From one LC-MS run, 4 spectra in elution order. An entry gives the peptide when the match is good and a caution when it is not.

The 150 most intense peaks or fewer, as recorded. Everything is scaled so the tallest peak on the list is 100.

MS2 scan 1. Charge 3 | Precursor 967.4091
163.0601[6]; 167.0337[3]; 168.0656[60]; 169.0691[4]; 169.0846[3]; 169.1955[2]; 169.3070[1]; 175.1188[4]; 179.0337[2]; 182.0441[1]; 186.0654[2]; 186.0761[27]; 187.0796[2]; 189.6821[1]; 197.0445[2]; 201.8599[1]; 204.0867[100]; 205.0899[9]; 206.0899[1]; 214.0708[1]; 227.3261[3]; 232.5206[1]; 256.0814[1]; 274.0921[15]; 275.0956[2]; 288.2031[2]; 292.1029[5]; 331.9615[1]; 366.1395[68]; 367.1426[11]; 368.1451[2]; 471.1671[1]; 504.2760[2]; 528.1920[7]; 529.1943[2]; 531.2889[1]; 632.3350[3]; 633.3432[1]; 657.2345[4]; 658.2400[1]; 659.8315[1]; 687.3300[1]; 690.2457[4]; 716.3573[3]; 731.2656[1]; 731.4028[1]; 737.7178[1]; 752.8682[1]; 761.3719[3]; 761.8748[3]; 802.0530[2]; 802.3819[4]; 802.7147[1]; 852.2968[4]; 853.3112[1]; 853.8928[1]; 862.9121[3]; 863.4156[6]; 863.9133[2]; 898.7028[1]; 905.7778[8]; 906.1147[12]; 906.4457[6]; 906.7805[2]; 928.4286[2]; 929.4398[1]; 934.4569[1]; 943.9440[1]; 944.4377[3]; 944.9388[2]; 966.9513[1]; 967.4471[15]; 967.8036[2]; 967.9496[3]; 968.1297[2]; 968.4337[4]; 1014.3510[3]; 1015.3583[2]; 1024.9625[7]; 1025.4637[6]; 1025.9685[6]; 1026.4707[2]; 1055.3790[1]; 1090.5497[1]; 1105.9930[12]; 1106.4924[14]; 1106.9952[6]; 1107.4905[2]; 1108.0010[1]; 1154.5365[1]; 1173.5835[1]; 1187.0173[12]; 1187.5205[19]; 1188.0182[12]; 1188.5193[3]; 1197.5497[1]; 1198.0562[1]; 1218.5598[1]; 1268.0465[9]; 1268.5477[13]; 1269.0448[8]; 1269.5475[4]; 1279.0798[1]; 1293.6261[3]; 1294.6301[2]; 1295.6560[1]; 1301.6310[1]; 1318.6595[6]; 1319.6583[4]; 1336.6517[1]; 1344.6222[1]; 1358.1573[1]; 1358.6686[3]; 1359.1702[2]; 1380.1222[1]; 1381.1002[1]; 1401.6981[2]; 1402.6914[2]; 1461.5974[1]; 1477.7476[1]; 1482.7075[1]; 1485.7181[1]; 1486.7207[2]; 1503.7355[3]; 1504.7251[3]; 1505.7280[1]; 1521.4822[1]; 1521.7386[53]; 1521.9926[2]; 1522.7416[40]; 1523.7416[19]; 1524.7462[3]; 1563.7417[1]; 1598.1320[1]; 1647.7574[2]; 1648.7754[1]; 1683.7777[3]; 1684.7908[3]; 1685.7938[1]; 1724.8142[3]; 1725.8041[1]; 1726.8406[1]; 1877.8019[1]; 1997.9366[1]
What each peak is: 168.0656 -> HexNAc-2H2O | 169.0691 -> HexNAc-2H2O isotope | 175.1188 -> y1 | 186.0761 -> HexNAc-H2O | 187.0796 -> HexNAc-H2O isotope | 204.0867 -> HexNAc | 205.0899 -> HexNAc isotope | 288.2031 -> y2 | 366.1395 -> HexHexNAc | 367.1426 -> HexHexNAc isotope | 368.1451 -> HexHexNAc 2nd isotope | 528.1920 -> Hex2HexNAc | 529.1943 -> Hex2HexNAc isotope | 632.3350 -> y5 | 633.3432 -> y5 isotope | 659.8315 -> Y0++ | 761.3719 -> Y1++ | 761.8748 -> Y1++ isotope | 862.9121 -> Y2++ | 863.4156 -> Y2++ isotope | 863.9133 -> Y2++ 2nd isotope | 1024.9625 -> Y4++ | 1025.4637 -> Y4++ isotope | 1025.9685 -> Y4++ 2nd isotope | 1026.4707 -> Y4++ 3rd isotope | 1105.9930 -> Y5++ | 1106.4924 -> Y5++ isotope | 1106.9952 -> Y5++ 2nd isotope | 1107.4905 -> Y5++ 3rd isotope | 1318.6595 -> Y0 | 1319.6583 -> Y0 isotope | 1521.7386 -> Y1 | 1522.7416 -> Y1 isotope | 1523.7416 -> Y1 2nd isotope | 1524.7462 -> Y1 3rd isotope | 1724.8142 -> Y2 | 1725.8041 -> Y2 isotope
Proposed peptides:
* IDSTGNVTNELR carrying about 1582 Da of N-glycan of unsettled composition - 0.90
Neutral mass: 2899.205 Da

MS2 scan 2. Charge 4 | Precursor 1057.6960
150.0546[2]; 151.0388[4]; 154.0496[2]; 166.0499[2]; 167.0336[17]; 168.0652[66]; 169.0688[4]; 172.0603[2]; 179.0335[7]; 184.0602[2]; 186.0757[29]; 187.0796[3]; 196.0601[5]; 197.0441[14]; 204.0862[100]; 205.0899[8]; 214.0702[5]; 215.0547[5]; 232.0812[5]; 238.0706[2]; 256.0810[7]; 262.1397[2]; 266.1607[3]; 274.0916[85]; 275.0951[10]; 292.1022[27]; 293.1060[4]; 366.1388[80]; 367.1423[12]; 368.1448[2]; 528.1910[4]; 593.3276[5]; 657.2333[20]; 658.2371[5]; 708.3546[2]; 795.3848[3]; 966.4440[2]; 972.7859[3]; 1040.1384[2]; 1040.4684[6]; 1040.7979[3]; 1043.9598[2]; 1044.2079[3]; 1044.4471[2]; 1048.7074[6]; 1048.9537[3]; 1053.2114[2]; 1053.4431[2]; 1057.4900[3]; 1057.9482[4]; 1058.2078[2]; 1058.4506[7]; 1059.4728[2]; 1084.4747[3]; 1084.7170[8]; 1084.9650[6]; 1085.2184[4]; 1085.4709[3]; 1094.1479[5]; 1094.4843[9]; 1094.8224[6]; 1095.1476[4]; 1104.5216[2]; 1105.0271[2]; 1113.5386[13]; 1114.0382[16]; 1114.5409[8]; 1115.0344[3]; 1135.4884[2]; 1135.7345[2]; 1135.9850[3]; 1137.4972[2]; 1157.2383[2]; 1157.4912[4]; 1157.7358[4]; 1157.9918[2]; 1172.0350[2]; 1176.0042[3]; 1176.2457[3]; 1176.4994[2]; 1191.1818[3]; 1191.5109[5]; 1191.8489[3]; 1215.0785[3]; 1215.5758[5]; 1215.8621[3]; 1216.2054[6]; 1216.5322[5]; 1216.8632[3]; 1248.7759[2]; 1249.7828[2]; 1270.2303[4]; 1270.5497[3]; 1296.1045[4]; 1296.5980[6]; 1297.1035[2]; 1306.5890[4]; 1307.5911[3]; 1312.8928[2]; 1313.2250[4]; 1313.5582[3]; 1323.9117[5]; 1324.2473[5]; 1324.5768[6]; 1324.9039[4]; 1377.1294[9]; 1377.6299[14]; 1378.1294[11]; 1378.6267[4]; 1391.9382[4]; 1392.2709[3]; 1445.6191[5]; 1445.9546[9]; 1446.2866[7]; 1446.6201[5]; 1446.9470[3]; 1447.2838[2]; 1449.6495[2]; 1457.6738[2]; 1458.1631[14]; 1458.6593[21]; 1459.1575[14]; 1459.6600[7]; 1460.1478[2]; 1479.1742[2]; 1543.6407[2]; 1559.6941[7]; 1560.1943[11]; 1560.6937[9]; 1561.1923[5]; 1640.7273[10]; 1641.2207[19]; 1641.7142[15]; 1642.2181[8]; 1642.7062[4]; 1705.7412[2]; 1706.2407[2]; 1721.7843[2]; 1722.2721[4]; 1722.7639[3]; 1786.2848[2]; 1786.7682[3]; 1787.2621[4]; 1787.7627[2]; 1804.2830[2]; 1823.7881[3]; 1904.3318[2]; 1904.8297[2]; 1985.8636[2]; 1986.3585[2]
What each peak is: no ion series assigned
Proposed peptides: none found
Neutral mass: 4226.755 Da

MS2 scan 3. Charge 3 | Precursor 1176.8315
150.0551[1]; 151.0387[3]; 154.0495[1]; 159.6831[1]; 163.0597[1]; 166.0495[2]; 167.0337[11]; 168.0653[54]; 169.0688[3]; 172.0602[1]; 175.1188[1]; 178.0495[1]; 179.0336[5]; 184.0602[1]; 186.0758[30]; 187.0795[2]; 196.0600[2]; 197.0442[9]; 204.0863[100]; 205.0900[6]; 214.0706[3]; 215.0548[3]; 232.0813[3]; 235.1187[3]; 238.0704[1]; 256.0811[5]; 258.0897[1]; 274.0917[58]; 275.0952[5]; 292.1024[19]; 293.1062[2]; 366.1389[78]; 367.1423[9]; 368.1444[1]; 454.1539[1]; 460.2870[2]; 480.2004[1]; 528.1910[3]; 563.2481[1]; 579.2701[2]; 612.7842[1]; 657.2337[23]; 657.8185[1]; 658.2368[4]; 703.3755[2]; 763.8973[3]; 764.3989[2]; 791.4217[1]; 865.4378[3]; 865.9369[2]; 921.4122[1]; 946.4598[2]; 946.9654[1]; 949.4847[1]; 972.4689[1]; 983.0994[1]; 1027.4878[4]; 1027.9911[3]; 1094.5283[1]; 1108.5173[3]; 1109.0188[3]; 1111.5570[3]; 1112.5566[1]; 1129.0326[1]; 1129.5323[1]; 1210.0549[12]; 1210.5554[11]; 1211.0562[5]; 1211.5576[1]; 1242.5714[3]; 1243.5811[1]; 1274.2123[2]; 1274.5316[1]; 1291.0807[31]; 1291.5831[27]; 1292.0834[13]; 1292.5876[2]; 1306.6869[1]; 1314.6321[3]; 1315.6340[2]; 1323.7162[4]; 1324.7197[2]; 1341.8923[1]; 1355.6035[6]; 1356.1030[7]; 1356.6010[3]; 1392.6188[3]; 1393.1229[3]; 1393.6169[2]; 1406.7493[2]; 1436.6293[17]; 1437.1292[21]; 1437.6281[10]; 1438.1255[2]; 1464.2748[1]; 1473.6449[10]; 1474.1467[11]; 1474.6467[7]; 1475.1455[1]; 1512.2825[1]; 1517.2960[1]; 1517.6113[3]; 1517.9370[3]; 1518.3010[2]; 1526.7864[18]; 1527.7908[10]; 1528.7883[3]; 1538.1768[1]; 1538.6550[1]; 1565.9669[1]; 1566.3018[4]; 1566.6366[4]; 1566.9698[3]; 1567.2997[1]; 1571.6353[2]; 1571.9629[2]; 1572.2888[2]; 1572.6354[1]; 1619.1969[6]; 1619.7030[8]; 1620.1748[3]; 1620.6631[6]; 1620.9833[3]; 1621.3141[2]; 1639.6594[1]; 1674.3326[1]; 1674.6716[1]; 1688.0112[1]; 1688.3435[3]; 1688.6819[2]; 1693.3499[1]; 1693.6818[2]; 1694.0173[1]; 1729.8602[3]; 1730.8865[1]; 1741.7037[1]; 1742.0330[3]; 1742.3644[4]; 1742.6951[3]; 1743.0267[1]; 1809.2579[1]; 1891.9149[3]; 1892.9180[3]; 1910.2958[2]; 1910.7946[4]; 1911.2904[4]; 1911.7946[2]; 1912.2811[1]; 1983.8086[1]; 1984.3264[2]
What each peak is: 168.0653 -> HexNAc-2H2O | 169.0688 -> HexNAc-2H2O isotope | 186.0758 -> HexNAc-H2O | 187.0795 -> HexNAc-H2O isotope | 204.0863 -> HexNAc | 205.0900 -> HexNAc isotope | 235.1187 -> int PH | 274.0917 -> NeuAc-H2O | 275.0952 -> NeuAc-H2O isotope | 292.1024 -> NeuAc | 293.1062 -> NeuAc isotope | 366.1389 -> HexHexNAc | 367.1423 -> HexHexNAc isotope | 368.1444 -> HexHexNAc 2nd isotope | 480.2004 -> int PHMN | 528.1910 -> Hex2HexNAc | 579.2701 -> int PHMNV | 657.2337 -> HexHexNAcNeuAc | 658.2368 -> HexHexNAcNeuAc isotope | 763.8973 -> Y1++ | 764.3989 -> Y1++ isotope | 791.4217 -> b7 | 865.4378 -> Y2++ | 865.9369 -> Y2++ isotope | 946.4598 -> Y3++ | 946.9654 -> Y3++ isotope | 949.4847 -> b9 | 1027.4878 -> Y4++ | 1027.9911 -> Y4++ isotope | 1094.5283 -> y10-NH3 | 1108.5173 -> Y5++ | 1109.0188 -> Y5++ isotope | 1111.5570 -> y10 | 1112.5566 -> y10 isotope | 1323.7162 -> Y0 | 1324.7197 -> Y0 isotope | 1526.7864 -> Y1 | 1527.7908 -> Y1 isotope | 1528.7883 -> Y1 2nd isotope | 1729.8602 -> Y2 | 1891.9149 -> Y3 | 1892.9180 -> Y3 isotope
Proposed peptides:
* LVPHMN(HexNAc4Hex5NeuAc2)VSAVEK - 0.90
Mods: an N-glycan of composition HexNAc4Hex5NeuAc2 on N6
Neutral mass: 3527.473 Da

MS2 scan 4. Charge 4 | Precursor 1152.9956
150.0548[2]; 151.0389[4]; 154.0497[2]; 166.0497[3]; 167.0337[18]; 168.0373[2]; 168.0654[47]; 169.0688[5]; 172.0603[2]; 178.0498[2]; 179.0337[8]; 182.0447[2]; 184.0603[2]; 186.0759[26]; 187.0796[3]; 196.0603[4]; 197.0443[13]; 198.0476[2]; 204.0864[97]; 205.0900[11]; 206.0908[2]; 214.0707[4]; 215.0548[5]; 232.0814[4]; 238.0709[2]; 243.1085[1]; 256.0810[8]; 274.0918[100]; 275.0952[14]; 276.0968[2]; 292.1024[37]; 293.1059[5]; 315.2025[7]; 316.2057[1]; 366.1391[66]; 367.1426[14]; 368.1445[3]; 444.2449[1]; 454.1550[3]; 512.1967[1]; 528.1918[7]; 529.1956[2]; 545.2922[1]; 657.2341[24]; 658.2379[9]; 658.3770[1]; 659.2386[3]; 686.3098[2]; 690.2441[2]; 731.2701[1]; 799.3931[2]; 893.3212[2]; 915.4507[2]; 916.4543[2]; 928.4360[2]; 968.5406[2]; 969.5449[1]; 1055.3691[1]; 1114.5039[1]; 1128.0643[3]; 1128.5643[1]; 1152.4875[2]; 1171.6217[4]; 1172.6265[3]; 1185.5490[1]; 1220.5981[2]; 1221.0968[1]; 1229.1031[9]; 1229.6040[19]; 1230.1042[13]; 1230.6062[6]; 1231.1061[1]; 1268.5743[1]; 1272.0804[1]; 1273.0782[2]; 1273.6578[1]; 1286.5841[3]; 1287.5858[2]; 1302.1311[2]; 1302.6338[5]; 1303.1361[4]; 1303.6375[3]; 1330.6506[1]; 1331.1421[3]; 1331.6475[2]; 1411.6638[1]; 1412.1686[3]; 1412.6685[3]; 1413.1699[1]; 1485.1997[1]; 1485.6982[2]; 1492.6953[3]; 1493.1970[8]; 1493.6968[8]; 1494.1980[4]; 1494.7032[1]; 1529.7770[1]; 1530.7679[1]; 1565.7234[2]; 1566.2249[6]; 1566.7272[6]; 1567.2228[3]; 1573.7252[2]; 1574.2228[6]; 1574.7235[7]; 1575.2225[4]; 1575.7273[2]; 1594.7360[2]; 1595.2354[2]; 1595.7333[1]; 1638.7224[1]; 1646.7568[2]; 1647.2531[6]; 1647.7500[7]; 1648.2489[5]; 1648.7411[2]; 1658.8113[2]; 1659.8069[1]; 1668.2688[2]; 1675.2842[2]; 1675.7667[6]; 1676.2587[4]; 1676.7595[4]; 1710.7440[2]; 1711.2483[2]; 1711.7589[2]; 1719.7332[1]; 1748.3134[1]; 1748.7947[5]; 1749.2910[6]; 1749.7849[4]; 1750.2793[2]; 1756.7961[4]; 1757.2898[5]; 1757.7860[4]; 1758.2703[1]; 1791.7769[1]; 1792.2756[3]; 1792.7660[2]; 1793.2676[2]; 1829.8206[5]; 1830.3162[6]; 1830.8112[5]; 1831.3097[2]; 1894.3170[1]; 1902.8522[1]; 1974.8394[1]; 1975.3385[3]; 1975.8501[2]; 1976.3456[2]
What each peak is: 168.0654 -> HexNAc-2H2O | 169.0688 -> HexNAc-2H2O isotope | 186.0759 -> HexNAc-H2O | 187.0796 -> HexNAc-H2O isotope | 204.0864 -> HexNAc | 205.0900 -> HexNAc isotope | 206.0908 -> HexNAc 2nd isotope | 243.1085 -> int NQ | 315.2025 -> y3 | 316.2057 -> y3 isotope | 366.1391 -> HexHexNAc | 367.1426 -> HexHexNAc isotope | 368.1445 -> HexHexNAc 2nd isotope | 444.2449 -> y4 | 528.1918 -> Hex2HexNAc | 529.1956 -> Hex2HexNAc isotope | 545.2922 -> y5 | 658.3770 -> y6 | 686.3098 -> b7 | 799.3931 -> b8 | 928.4360 -> b9 | 968.5406 -> y9 | 969.5449 -> y9 isotope | 1114.5039 -> b11 | 1229.1031 -> Y1++ | 1229.6040 -> Y1++ isotope | 1230.1042 -> Y1++ 2nd isotope | 1230.6062 -> Y1++ 3rd isotope | 1268.5743 -> b13-H2O | 1286.5841 -> b13 | 1287.5858 -> b13 isotope | 1330.6506 -> Y2++ | 1331.1421 -> Y2++ isotope | 1331.6475 -> Y2++ 2nd isotope | 1411.6638 -> Y3++ | 1412.1686 -> Y3++ isotope | 1412.6685 -> Y3++ 2nd isotope | 1413.1699 -> Y3++ 3rd isotope | 1492.6953 -> Y4++ | 1493.1970 -> Y4++ isotope | 1493.6968 -> Y4++ 2nd isotope | 1494.1980 -> Y4++ 3rd isotope | 1573.7252 -> Y5++ | 1574.2228 -> Y5++ isotope | 1574.7235 -> Y5++ 2nd isotope | 1575.2225 -> Y5++ 3rd isotope
Proposed peptides:
* ADGTVNQIEGEATPVNLTEPAK carrying about 2353 Da of N-glycan of unsettled composition, taking the precursor as the M+2 isotope peak - 0.90
Neutral mass: 4607.953 Da

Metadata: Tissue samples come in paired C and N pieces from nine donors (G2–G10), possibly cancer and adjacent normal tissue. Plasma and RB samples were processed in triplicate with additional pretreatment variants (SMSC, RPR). Sample details: material: plasma. The peptides result from digestion with trypsin. Dissociation method: HCD.